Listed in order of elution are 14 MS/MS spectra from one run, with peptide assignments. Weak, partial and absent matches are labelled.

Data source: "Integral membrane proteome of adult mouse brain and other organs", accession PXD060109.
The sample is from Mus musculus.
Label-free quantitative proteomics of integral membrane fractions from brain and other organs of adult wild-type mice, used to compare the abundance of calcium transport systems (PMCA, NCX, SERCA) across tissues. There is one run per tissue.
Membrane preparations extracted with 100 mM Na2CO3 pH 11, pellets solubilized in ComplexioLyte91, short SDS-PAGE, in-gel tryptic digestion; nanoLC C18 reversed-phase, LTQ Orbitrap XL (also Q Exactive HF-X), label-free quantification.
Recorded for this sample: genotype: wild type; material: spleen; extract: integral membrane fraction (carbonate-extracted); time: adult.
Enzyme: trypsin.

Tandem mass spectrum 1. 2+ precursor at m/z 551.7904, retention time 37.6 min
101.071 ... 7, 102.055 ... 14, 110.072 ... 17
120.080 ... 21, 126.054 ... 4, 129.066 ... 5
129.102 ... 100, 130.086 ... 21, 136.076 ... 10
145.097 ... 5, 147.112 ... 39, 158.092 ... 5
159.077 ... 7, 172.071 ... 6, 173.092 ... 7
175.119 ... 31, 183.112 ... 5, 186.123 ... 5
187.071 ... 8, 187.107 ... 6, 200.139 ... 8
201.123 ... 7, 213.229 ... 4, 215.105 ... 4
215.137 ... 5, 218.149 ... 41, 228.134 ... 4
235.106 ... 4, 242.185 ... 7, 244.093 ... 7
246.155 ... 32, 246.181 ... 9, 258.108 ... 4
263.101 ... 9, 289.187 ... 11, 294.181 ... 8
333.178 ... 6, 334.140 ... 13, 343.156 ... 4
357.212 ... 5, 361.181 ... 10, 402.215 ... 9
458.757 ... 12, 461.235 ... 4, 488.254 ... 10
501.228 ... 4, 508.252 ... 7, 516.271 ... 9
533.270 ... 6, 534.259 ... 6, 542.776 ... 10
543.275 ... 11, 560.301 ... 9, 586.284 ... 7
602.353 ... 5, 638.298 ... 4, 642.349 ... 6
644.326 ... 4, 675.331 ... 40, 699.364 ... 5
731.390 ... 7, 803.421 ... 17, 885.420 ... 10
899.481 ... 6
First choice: ADLKDVQN(deam)AK
Reliability: 0.99
Not ruled out: -
Fragment ions: 101.071 -> immonium Q, 129.102 -> y1-H2O, 130.086 -> y1-NH3, 147.112 -> y1, 159.077 -> a2, 187.071 -> b2, 200.139 -> y2-H2O, 201.123 -> y2-NH3, 218.149 -> y2, 333.178 -> y3, 357.212 -> int DLK, 402.215 -> y7^2+, 458.757 -> y8^2+, 461.235 -> y4, 516.271 -> y9^2+, 542.776 -> precursor-H2O^2+, 543.275 -> b5, 560.301 -> y5, 642.349 -> b6, 675.331 -> y6, 803.421 -> y7, 885.420 -> b8, 899.481 -> y8-NH3

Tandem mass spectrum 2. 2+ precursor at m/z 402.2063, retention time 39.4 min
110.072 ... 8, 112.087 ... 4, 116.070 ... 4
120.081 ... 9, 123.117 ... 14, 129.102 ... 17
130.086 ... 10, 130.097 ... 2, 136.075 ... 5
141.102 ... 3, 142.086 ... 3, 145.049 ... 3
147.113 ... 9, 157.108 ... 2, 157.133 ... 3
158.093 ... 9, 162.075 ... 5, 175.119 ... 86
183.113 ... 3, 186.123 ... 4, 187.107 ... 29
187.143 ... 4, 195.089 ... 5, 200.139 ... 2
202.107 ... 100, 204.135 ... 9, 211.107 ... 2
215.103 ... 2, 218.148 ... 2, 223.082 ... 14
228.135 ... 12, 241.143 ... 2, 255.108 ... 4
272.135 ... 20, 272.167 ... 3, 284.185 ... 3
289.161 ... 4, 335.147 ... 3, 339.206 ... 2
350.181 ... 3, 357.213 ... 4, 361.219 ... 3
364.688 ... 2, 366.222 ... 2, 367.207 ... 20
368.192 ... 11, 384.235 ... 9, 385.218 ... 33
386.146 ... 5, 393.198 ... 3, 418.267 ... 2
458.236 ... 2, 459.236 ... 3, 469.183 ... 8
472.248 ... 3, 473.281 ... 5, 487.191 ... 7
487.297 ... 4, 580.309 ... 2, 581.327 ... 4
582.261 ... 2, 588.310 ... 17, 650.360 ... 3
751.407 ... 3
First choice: (fo)-GHYTIGK
Reliability: 0.85
Not ruled out: -
Fragment ions: 110.072 -> immonium H, 129.102 -> y1-H2O, 130.086 -> y1-NH3, 136.075 -> immonium Y, 147.113 -> y1, 186.123 -> y2-H2O, 187.107 -> y2-NH3, 195.089 -> a2, 204.135 -> y2, 223.082 -> b2, 386.146 -> b3, 393.198 -> precursor-H2O^2+, 418.267 -> y4, 469.183 -> b4-H2O, 487.191 -> b4, 581.327 -> y5, 582.261 -> b5-H2O

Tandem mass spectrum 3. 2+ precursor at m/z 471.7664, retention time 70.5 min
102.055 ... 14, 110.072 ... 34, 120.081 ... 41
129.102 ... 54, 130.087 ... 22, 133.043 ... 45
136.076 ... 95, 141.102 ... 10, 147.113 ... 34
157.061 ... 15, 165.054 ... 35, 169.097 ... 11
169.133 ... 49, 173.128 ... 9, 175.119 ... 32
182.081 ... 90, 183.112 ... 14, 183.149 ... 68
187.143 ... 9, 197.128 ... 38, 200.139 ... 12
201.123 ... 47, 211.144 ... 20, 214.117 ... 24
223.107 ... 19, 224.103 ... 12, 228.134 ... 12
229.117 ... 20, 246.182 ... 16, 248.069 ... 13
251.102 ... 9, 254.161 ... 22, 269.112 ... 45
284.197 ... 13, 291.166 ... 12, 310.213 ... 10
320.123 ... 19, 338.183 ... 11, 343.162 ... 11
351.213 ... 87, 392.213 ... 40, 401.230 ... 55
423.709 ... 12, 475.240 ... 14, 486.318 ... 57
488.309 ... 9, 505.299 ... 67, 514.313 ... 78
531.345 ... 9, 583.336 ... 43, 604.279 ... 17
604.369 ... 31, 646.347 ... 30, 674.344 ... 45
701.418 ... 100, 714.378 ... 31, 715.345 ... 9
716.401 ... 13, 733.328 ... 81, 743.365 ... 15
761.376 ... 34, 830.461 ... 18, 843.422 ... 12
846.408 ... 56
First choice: (fo)-NVPVITGSK
Reliability: 0.85
Not ruled out: -
Fragment ions: 129.102 -> y1-H2O, 130.087 -> y1-NH3, 147.113 -> y1, 214.117 -> a2, 224.103 -> b2-H2O, 291.166 -> y3, 310.213 -> int PVI, 351.213 -> y7^2+, 392.213 -> y4, 505.299 -> y5, 604.369 -> y6, 701.418 -> y7

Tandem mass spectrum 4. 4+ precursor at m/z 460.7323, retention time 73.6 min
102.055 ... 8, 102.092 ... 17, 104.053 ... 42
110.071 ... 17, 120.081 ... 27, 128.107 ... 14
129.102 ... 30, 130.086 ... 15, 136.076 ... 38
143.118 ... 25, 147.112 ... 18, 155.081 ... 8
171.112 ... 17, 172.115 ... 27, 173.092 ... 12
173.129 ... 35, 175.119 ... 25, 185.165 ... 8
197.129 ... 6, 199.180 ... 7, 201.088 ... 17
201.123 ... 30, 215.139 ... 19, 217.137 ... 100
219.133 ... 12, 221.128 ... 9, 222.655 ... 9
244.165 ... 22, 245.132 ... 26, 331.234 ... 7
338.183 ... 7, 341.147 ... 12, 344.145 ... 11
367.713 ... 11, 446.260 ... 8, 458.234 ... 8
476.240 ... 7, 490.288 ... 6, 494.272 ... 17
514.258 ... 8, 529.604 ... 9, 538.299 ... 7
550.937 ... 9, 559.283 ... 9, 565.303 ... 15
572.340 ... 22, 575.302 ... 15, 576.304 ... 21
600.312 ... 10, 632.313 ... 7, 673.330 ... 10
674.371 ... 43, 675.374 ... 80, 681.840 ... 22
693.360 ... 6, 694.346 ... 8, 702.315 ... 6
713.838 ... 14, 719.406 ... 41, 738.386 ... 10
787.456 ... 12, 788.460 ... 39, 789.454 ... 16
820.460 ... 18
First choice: PGGEVNM(ox)YHHLVETLK
Reliability: 0.30
Not ruled out: VAELYEEEM(ox)RELRR with an M+1 precursor (prob. 0.10)
More than one sequence is compatible with the scan.
Fragment ions (first sequence): 102.055 -> immonium E, 104.053 -> immonium M, 110.071 -> immonium H, 129.102 -> y1-H2O, 130.086 -> y1-NH3, 136.076 -> immonium Y, 147.112 -> y1, 155.081 -> b2, 341.147 -> b4, 490.288 -> y4, 572.340 -> y5-NH3

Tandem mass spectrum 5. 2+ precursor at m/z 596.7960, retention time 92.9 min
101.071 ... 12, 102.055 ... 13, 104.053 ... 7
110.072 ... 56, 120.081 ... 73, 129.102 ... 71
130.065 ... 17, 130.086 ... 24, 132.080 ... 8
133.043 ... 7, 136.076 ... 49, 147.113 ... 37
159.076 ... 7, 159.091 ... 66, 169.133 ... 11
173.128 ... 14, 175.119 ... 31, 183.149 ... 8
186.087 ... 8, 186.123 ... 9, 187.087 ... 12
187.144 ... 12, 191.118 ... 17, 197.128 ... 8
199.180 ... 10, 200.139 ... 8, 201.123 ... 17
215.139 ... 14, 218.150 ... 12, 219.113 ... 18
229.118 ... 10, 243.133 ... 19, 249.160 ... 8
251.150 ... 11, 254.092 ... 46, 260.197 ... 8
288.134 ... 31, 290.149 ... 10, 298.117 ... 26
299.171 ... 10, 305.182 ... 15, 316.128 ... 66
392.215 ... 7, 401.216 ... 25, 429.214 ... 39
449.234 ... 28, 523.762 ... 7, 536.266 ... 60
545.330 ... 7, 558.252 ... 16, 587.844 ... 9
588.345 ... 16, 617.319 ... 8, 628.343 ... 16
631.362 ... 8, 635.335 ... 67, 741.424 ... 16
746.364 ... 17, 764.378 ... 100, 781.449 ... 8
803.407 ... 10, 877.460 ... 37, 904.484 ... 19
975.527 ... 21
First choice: (fo)-TWIEVSGSSAK
Reliability: 0.85
Not ruled out: -
Fragment ions: 102.055 -> a1, 129.102 -> y1-H2O, 130.086 -> y1-NH3, 147.113 -> y1, 159.076 -> int SA, 159.091 -> immonium W, 200.139 -> y2-H2O, 201.123 -> y2-NH3, 215.139 -> int IE-CO, 218.150 -> y2, 229.118 -> int EV, 243.133 -> int IE, 288.134 -> a2, 298.117 -> b2-H2O, 305.182 -> y3, 316.128 -> b2, 392.215 -> y4, 401.216 -> a3, 429.214 -> b3, 449.234 -> y5, 523.762 -> y10-NH3^2+, 536.266 -> y6, 558.252 -> b4, 617.319 -> y7-H2O, 635.335 -> y7, 746.364 -> y8-H2O, 764.378 -> y8, 877.460 -> y9

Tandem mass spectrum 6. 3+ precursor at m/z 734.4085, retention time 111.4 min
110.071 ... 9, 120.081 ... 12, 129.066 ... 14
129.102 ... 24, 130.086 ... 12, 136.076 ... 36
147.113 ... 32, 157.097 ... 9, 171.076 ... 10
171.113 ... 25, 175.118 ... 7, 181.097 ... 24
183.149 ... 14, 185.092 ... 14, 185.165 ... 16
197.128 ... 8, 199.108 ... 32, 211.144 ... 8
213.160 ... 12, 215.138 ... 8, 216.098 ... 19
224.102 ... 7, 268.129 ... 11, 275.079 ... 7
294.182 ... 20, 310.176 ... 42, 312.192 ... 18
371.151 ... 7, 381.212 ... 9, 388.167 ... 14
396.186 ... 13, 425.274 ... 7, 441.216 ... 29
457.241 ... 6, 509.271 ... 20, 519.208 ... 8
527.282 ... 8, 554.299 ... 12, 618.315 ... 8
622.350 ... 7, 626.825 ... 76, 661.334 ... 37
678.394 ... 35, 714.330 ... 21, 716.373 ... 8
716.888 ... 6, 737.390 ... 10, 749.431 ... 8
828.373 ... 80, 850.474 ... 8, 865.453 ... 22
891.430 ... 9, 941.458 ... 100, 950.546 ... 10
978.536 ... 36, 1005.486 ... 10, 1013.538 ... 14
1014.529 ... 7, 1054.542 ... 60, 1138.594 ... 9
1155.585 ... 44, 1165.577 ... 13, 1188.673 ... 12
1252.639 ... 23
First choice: no peptide assigned

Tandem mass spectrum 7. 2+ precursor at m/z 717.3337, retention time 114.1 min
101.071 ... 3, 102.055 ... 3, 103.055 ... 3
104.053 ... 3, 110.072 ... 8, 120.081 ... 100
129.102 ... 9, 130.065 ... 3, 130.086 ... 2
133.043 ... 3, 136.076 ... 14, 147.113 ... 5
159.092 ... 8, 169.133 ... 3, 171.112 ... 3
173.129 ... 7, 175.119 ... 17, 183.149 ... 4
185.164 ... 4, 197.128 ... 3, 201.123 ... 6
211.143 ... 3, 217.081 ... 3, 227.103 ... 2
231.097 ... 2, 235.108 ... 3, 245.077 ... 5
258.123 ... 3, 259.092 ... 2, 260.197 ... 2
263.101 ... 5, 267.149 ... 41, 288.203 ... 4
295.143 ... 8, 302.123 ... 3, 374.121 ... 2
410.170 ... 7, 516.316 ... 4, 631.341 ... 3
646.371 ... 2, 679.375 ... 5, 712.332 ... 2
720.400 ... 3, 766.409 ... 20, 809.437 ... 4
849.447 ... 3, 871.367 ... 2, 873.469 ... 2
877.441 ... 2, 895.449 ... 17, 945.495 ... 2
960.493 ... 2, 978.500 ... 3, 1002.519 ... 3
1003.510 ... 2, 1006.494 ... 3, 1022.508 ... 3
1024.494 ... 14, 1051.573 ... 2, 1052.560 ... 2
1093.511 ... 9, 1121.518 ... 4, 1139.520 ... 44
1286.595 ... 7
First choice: FFDEESYS(fo)LLR
Reliability: 0.90
Not ruled out: -
Fragment ions: 102.055 -> immonium E, 120.081 -> immonium F, 136.076 -> immonium Y, 175.119 -> y1, 217.081 -> int ES, 231.097 -> int EE-CO, 235.108 -> int FD-CO, 245.077 -> int DE, 259.092 -> int EE, 263.101 -> int FD, 267.149 -> a2, 288.203 -> y2, 295.143 -> b2, 374.121 -> int DEE, 410.170 -> b3, 516.316 -> y4, 679.375 -> y5, 766.409 -> y6, 877.441 -> y7-H2O, 895.449 -> y7, 1024.494 -> y8, 1121.518 -> y9-H2O, 1139.520 -> y9, 1286.595 -> y10

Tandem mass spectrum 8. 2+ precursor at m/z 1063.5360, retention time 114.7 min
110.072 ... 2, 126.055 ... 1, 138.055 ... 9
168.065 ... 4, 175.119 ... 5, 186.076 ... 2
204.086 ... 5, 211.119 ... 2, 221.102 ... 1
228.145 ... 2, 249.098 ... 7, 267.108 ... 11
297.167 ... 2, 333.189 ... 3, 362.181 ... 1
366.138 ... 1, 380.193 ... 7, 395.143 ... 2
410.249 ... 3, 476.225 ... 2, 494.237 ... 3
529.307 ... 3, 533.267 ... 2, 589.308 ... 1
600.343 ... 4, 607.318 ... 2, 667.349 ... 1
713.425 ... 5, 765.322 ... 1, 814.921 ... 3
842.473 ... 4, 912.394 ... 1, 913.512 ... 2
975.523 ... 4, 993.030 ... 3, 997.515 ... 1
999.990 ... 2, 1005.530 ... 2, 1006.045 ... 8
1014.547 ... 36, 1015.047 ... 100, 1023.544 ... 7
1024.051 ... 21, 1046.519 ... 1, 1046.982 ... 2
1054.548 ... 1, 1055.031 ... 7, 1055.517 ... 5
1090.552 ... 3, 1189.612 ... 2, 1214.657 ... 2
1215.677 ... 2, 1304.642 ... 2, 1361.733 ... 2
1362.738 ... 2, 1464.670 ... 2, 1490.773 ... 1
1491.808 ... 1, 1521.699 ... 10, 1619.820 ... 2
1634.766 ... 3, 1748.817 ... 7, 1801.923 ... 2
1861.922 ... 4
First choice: ARS(ph)IQEFSLTAPLVAESAR
Reliability: 0.99
Not ruled out: -
Fragment ions: 175.119 -> y1, 211.119 -> b2-NH3, 228.145 -> b2, 297.167 -> b3-H3PO4, 333.189 -> y3, 395.143 -> b3, 410.249 -> b4-H3PO4, 533.267 -> y5, 667.349 -> b6-H3PO4, 765.322 -> b6, 842.473 -> y8, 912.394 -> b7, 913.512 -> y9, 997.515 -> y10-NH3, 1014.547 -> y10, 1054.548 -> precursor-H2O^2+, 1055.031 -> precursor-NH3^2+, 1214.657 -> y12, 1361.733 -> y13, 1362.738 -> y13 isotope, 1490.773 -> y14

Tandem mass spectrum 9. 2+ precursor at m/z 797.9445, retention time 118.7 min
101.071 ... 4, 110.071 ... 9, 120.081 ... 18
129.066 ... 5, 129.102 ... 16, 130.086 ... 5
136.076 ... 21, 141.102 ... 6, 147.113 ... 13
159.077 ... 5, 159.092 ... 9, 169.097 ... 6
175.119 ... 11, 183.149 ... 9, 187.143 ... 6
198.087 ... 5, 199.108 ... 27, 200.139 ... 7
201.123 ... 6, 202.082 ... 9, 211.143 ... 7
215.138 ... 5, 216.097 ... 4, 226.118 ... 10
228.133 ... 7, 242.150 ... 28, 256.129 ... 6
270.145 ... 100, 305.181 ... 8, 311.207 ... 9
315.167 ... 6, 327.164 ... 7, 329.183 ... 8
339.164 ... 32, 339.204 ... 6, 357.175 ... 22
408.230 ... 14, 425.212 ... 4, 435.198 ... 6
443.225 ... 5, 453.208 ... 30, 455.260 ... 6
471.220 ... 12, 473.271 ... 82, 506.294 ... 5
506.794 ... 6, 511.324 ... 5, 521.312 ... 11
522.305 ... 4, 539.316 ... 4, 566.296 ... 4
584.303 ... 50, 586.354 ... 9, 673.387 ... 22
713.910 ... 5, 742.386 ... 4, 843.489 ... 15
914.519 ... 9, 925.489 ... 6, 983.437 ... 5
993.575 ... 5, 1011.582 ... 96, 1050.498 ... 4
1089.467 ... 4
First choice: (fo)-LGASNLPAGISLPASAK
Reliability: 0.90
Not ruled out: -
Fragment ions: 101.071 -> int GA-CO, 129.066 -> int GA, 129.102 -> y1-H2O, 130.086 -> y1-NH3, 141.102 -> int PA-CO, 147.113 -> y1, 159.077 -> int AS, 169.097 -> int PA, 183.149 -> int LP-CO, 198.087 -> int GAS-H2O, 199.108 -> b2, 200.139 -> y2-H2O, 201.123 -> y2-NH3, 202.082 -> int SN, 211.143 -> int LP, 216.097 -> int GAS, 226.118 -> int PAG, 228.133 -> int NL, 242.150 -> a3, 256.129 -> int PAS, 270.145 -> b3, 305.181 -> y3, 315.167 -> int SNL, 327.164 -> int PASA, 329.183 -> a4, 339.164 -> b4-H2O, 339.204 -> int LPAG, 357.175 -> b4, 443.225 -> a5, 453.208 -> b5-H2O, 455.260 -> y5-H2O, 471.220 -> b5, 473.271 -> y5, 506.294 -> y11^2+, 506.794 -> y11^2+ isotope, 539.316 -> int PAGISL, 566.296 -> b6-H2O, 584.303 -> b6, 586.354 -> y6, 673.387 -> y7, 843.489 -> y9, 993.575 -> y11-H2O, 1011.582 -> y11

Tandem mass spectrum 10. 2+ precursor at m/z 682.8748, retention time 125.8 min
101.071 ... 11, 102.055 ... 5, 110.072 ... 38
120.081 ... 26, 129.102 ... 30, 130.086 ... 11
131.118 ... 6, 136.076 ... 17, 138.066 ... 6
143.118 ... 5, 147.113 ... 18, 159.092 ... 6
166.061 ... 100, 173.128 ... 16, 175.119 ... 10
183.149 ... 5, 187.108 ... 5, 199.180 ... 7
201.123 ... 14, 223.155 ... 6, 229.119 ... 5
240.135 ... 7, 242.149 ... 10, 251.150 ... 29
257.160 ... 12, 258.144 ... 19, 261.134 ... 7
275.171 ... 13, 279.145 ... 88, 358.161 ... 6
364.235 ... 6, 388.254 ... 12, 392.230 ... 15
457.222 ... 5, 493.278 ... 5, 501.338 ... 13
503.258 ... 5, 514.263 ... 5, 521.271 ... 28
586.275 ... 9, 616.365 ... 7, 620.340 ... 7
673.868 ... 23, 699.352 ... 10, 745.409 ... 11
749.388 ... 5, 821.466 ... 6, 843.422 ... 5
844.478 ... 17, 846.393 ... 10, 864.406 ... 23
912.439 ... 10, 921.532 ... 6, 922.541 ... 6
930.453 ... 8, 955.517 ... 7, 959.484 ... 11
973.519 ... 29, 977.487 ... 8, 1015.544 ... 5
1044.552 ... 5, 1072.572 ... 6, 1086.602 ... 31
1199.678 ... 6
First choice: (fo)-HLLEVEDLLQK
Reliability: 0.90
Not ruled out: -
Fragment ions: 101.071 -> immonium Q, 102.055 -> immonium E, 110.072 -> immonium H, 129.102 -> y1-H2O, 130.086 -> y1-NH3, 138.066 -> a1, 147.113 -> y1, 166.061 -> b1, 201.123 -> int EV-CO, 229.119 -> int EV, 242.149 -> int LQ, 251.150 -> a2, 257.160 -> y2-H2O, 258.144 -> y2-NH3, 261.134 -> b2-H2O, 275.171 -> y2, 279.145 -> b2, 358.161 -> int EVE, 364.235 -> a3, 388.254 -> y3, 392.230 -> b3, 493.278 -> a4, 501.338 -> y4, 503.258 -> b4-H2O, 521.271 -> b4, 616.365 -> y5, 620.340 -> b5, 673.868 -> precursor-H2O^2+, 745.409 -> y6, 749.388 -> b6, 844.478 -> y7, 846.393 -> b7-H2O, 864.406 -> b7, 955.517 -> y8-H2O, 959.484 -> b8-H2O, 973.519 -> y8, 977.487 -> b8, 1072.572 -> b9-H2O, 1086.602 -> y9, 1199.678 -> y10

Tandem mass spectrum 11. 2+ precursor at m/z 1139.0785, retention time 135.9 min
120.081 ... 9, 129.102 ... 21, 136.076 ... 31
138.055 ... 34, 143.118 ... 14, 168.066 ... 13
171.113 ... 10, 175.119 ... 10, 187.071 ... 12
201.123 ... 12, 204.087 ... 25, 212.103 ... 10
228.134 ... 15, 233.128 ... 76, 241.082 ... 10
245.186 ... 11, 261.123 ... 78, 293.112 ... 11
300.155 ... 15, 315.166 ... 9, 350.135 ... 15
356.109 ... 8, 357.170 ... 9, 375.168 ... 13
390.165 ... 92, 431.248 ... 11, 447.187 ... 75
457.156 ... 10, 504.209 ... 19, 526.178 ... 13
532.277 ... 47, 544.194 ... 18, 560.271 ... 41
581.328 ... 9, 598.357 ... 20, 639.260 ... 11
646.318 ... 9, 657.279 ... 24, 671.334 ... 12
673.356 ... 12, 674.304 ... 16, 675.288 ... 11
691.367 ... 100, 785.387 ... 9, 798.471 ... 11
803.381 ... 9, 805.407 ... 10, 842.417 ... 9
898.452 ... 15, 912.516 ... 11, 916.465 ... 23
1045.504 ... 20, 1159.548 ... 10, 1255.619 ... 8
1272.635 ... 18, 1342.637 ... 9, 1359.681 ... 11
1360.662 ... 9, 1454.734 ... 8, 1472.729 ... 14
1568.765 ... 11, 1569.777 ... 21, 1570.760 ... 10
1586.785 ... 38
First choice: EEDTSLKLENLSLNPYEGLL
Reliability: 0.99
Not ruled out: -
Fragment ions: 136.076 -> immonium Y, 241.082 -> b2-H2O, 245.186 -> y2, 300.155 -> int EGL, 315.166 -> int NLS, 350.135 -> int YEG, 356.109 -> b3-H2O, 375.168 -> int NPY, 390.165 -> int PYE, 431.248 -> y4, 447.187 -> int PYEG, 457.156 -> b4-H2O, 504.209 -> int NPYE, 544.194 -> b5-H2O, 560.271 -> int PYEGL, 657.279 -> b6-H2O, 671.334 -> b12-H2O^2+, 673.356 -> y6-H2O, 675.288 -> b6, 691.367 -> y6, 785.387 -> b14-NH3^2+, 803.381 -> b7, 805.407 -> y7, 842.417 -> b15^2+, 898.452 -> b8-H2O, 916.465 -> b8, 1045.504 -> b9, 1159.548 -> b10, 1255.619 -> b11-NH3, 1272.635 -> b11, 1342.637 -> b12-NH3, 1359.681 -> b12, 1454.734 -> b13-H2O, 1472.729 -> b13, 1568.765 -> b14-H2O, 1569.777 -> b14-NH3, 1586.785 -> b14

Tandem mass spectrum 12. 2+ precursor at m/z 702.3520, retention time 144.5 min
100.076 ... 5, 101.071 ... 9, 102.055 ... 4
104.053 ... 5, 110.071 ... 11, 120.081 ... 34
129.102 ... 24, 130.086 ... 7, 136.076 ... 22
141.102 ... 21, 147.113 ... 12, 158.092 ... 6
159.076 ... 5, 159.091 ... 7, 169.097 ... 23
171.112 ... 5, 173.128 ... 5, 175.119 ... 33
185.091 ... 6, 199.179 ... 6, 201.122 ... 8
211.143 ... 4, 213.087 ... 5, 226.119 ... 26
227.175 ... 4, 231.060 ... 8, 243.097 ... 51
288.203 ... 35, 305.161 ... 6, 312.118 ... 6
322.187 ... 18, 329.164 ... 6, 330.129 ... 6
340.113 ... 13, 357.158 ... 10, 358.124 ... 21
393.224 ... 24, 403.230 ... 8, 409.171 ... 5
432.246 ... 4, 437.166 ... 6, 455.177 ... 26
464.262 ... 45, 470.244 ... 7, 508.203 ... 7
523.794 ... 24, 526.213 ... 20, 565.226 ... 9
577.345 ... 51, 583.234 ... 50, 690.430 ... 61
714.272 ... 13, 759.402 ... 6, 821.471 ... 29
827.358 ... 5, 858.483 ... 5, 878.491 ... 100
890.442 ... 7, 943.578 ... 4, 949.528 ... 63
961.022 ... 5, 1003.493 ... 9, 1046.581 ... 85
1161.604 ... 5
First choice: (fo)-VDDPAGMLLAAFR
Reliability: 0.90
Not ruled out: -
Fragment ions: 100.076 -> a1, 104.053 -> immonium M, 120.081 -> immonium F, 141.102 -> int PA-CO, 158.092 -> y1-NH3, 169.097 -> int PA, 175.119 -> y1, 185.091 -> int DP-CO, 199.179 -> int LL-CO, 213.087 -> int DP, 226.119 -> int PAG, 227.175 -> int LL, 231.060 -> int DD, 243.097 -> b2, 305.161 -> y2-NH3, 322.187 -> y2, 330.129 -> a3, 340.113 -> b3-H2O, 357.158 -> int PAGM, 358.124 -> b3, 393.224 -> y3, 437.166 -> b4-H2O, 455.177 -> b4, 464.262 -> y4, 470.244 -> int PAGML, 508.203 -> b5-H2O, 523.794 -> y10^2+, 526.213 -> b5, 565.226 -> b6-H2O, 577.345 -> y5, 583.234 -> b6, 690.430 -> y6, 714.272 -> b7, 821.471 -> y7, 827.358 -> b8, 878.491 -> y8, 949.528 -> y9, 1046.581 -> y10, 1161.604 -> y11

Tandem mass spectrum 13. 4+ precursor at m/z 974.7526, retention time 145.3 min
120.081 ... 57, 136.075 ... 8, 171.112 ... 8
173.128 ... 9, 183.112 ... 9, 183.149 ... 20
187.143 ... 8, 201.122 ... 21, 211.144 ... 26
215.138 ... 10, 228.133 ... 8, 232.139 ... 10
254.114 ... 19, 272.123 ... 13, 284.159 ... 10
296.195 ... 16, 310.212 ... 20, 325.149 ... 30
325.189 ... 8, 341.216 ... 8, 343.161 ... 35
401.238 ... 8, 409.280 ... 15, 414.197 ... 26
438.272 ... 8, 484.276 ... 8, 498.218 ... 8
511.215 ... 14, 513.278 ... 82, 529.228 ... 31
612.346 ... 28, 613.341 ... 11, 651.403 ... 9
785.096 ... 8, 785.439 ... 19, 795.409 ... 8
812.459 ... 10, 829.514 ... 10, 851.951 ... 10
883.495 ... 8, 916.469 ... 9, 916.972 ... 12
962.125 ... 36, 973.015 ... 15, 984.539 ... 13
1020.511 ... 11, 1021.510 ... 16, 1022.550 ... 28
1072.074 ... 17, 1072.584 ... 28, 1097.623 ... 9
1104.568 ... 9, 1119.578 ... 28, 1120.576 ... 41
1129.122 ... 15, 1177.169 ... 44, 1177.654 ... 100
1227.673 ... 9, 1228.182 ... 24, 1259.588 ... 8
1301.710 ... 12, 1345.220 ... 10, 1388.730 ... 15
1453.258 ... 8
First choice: no confident match

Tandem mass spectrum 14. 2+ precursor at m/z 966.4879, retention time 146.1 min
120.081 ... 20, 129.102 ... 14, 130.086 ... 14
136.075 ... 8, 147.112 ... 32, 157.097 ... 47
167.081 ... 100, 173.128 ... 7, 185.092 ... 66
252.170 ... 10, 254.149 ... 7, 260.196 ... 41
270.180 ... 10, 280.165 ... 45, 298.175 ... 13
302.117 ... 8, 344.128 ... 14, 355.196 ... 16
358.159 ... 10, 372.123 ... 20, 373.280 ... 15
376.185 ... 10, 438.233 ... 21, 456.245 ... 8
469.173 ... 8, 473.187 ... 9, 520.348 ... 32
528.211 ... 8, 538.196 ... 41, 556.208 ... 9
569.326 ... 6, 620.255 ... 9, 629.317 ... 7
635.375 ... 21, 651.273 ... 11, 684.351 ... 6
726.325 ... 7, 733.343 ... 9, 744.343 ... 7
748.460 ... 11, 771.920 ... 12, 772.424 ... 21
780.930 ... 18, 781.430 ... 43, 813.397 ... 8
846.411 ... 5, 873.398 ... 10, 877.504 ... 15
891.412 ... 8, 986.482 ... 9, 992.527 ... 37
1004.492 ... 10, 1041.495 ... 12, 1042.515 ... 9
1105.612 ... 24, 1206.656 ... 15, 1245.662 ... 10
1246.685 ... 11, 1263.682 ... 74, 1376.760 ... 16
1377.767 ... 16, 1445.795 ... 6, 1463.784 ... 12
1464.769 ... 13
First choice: C(pyrocam)DIPSLGTLDELDFILK
Reliability: 0.70
Not ruled out: -
Fragment ions: 120.081 -> immonium F, 129.102 -> y1-H2O, 130.086 -> y1-NH3, 147.112 -> y1, 157.097 -> int PS-CO, 167.081 -> int PS-H2O, 185.092 -> int PS, 260.196 -> y2, 280.165 -> int IPS-H2O, 298.175 -> int IPS, 344.128 -> a3, 355.196 -> int PSLG, 358.159 -> int LDE, 372.123 -> b3, 373.280 -> y3, 376.185 -> int LDF, 456.245 -> int PSLGT, 469.173 -> b4, 473.187 -> int DELD, 520.348 -> y4, 528.211 -> a5, 538.196 -> b5-H2O, 556.208 -> b5, 569.326 -> int PSLGTL, 635.375 -> y5, 651.273 -> b6-H2O, 748.460 -> y6, 771.920 -> y14-H2O^2+, 772.424 -> y14-NH3^2+, 780.930 -> y14^2+, 877.504 -> y7, 992.527 -> y8, 1105.612 -> y9, 1206.656 -> y10, 1245.662 -> y11-H2O, 1263.682 -> y11, 1376.760 -> y12, 1377.767 -> y12 isotope, 1445.795 -> y13-H2O, 1463.784 -> y13